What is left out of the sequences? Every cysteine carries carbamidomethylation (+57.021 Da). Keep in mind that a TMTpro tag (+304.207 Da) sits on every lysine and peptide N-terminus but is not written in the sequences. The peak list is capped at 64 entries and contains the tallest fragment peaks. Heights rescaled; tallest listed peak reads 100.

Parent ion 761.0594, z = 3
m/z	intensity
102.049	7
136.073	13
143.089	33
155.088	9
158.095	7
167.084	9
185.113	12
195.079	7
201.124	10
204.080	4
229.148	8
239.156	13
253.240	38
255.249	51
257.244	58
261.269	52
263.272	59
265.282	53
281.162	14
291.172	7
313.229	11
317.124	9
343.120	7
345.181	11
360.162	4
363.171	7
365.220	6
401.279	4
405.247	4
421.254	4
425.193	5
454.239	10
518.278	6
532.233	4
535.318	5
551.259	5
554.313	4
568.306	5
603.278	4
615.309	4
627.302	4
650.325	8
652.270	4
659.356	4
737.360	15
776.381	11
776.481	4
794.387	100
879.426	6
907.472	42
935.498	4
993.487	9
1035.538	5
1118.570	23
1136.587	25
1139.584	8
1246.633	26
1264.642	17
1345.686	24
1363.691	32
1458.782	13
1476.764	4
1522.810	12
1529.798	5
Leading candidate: TEDSGLQTQVIAAATQCAL
ID confidence: high, 99%
Other possibilities: none found
Calculated monoisotopic mass: 2280.1592 Da
Precursor mass error: -1.2 ppm
Intensity explained: 36%
Cleavages seen: 10 of 18
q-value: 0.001
Termini: one end was not made by the enzyme
Residues the ladder does not order: T1-D3, A12-Q16, C17-L19
Identified fragments: 363.171 is y3+, 650.325 is b3+, 737.360 is b4+, 776.381 is b5-H2O+, 794.387 is b5+, 907.472 is b6+, 1035.538 is b7+, 1118.570 is b8-H2O+, 1136.587 is b8+, 1246.633 is y12+, 1264.642 is b9+, 1345.686 is b10-H2O+, 1363.691 is b10+, 1458.782 is b11-H2O+, 1476.764 is b11+, 1529.798 is b12-H2O+

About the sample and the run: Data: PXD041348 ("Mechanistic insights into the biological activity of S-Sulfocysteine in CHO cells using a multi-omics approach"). Species sampled: Cricetulus griseus. Sample conditions: run type: fraction series; strain: CHO-K1 GS; material: cells; extract: tryptic peptides, high pH reversed-phase fraction; fraction: fraction 2. The enzyme used for digestion was trypsin. Instrument for these spectra: timsTOF Pro.